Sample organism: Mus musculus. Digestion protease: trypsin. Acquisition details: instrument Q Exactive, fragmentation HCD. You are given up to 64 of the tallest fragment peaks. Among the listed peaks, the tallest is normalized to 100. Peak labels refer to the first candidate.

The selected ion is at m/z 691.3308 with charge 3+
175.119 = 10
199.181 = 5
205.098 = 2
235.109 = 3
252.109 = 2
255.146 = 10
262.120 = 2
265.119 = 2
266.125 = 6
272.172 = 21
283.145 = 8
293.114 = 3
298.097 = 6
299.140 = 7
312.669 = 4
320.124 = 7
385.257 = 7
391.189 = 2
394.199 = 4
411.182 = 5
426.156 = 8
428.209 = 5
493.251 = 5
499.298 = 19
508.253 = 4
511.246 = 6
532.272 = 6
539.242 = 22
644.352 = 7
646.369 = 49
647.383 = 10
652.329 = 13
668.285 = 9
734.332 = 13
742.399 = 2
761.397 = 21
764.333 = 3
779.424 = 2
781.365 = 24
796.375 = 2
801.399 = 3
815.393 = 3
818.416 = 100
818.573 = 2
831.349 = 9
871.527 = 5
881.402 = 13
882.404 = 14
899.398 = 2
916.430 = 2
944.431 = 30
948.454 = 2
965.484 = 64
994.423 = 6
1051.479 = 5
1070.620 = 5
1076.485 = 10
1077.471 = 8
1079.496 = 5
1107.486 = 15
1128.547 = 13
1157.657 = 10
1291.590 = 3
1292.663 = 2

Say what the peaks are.
175.119 = y1 | 205.098 = internal-FG | 255.146 = y2-NH3 | 262.120 = internal-FN | 265.119 = internal-EY-CO | 266.125 = internal-HQ | 272.172 = y2 | 293.114 = internal-EY | 298.097 = internal-C[Carbamidomethyl]H | 320.124 = internal-FGD | 385.257 = y3 | 391.189 = b6++ | 411.182 = b3 | 426.156 = internal-C[Carbamidomethyl]HQ | 499.298 = y4 | 508.253 = internal-HQIE | 511.246 = a4 | 539.242 = b4 | 646.369 = y5 | 652.329 = b5 | 761.397 = y6 | 764.333 = b6-NH3 | 781.365 = b6 | 801.399 = y7-NH3 | 818.416 = y7 | 916.430 = a7 | 944.431 = b7 | 948.454 = y8-NH3 | 965.484 = y8 | 1079.496 = a8 | 1107.486 = b8 | 1128.547 = y9

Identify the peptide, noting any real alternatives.
IC[Carbamidomethyl]HQIEYYFGDFNLPR, probability 99%

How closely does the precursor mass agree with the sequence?
The calculated m/z equals 691.3280; accordingly, the error equals +4.0 ppm.